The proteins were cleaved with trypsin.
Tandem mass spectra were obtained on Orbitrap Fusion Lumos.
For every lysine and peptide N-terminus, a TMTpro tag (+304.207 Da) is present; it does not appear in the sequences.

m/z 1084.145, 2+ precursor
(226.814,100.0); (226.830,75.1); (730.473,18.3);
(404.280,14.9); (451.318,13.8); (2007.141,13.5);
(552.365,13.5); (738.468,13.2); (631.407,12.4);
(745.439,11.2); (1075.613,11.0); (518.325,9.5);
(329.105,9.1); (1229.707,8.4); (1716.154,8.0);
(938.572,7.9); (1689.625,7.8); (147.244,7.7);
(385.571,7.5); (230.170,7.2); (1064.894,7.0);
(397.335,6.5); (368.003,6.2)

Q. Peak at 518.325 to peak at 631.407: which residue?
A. The observed gap, 113.082, agrees with the residue mass of leucine or isoleucine (L/I), 113.084.

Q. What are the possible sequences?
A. VNLVEQLESLSVTK 99%

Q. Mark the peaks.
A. 451.318 [y1+ +K], 552.365 [y2+ +T], 738.468 [y4+ +SV], 938.572 [y6+ +SL], 404.280 [b1+ +V], 518.325 [b2+ +N], 631.407 [b3+ +L], 730.473 [b4+ +V], 1229.707 [b8+], 1075.613 [p-NH3++]

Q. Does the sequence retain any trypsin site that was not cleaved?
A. No site was missed.

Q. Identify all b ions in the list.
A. b1, b2, b3, b4 and b8.

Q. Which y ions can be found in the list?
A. y1, y2, y4 and y6.

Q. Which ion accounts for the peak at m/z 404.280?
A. The peak at m/z 404.280 belongs to b1+, i.e. the first residue (V), charge 1+.